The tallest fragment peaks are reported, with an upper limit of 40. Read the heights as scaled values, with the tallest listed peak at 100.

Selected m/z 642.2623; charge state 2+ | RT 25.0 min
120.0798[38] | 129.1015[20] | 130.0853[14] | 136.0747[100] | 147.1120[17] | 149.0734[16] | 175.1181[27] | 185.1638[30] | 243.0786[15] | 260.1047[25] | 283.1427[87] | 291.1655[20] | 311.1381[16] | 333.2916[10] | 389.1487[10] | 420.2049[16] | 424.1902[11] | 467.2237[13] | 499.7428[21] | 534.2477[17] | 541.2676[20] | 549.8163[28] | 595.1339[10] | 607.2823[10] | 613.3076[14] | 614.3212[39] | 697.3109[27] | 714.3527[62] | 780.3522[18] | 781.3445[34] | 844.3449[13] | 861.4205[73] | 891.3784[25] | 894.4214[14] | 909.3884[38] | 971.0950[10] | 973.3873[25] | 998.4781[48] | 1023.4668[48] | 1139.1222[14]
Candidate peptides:
1) YFEM(ox)YNESGK: 99%
Calculated monoisotopic mass: 1282.5176 Da
Source protein: coproporphyrinogen oxidase (Fjoh_0950, A5FLD4)
Organism: Flavobacterium johnsoniae
Measured neutral mass: 1282.510 Da
Residues whose order the peaks leave open: Y1-F2, S8-G9
What each peak is:
120.0798[38] (Imm-F) | 129.1015[20] (y1-H2O) | 130.0853[14] (y1-NH3) | 136.0747[100] (Imm-Y) | 147.1120[17] (y1) | 149.0734[16] (unassigned) | 175.1181[27] (unassigned) | 185.1638[30] (unassigned) | 243.0786[15] (unassigned) | 260.1047[25] (unassigned) | 283.1427[87] (a2) | 291.1655[20] (y3) | 311.1381[16] (b2) | 333.2916[10] (unassigned) | 389.1487[10] (unassigned) | 420.2049[16] (y4) | 424.1902[11] (unassigned) | 467.2237[13] (unassigned) | 499.7428[21] (unassigned) | 534.2477[17] (y5) | 541.2676[20] (unassigned) | 549.8163[28] (unassigned) | 595.1339[10] (unassigned) | 607.2823[10] (unassigned) | 613.3076[14] (unassigned) | 614.3212[39] (unassigned) | 697.3109[27] (y6) | 714.3527[62] (unassigned) | 780.3522[18] (y7-CH4SO) | 781.3445[34] (unassigned) | 844.3449[13] (y7) | 861.4205[73] (unassigned) | 891.3784[25] (unassigned) | 894.4214[14] (unassigned) | 909.3884[38] (y8-CH4SO) | 971.0950[10] (unassigned) | 973.3873[25] (y8) | 998.4781[48] (unassigned) | 1023.4668[48] (unassigned) | 1139.1222[14] (unassigned)
Likely also present: MQEINEAYER/2 at m/z 641.79, with y1 at 175.12 | b2 at 260.10 | b3 at 389.15 | y3 at 467.22 | y6 at 781.34 | y7 at 894.42 | y8 at 1023.47

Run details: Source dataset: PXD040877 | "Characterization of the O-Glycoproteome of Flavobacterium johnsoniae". organism=Flavobacterium johnsoniae UW101. The sample: strain: UW101; material: soluble fraction; extract: SDS-PAGE gel bands, trypsin digest. The protease used was trypsin. Mass spectrometer used: Orbitrap Fusion Lumos.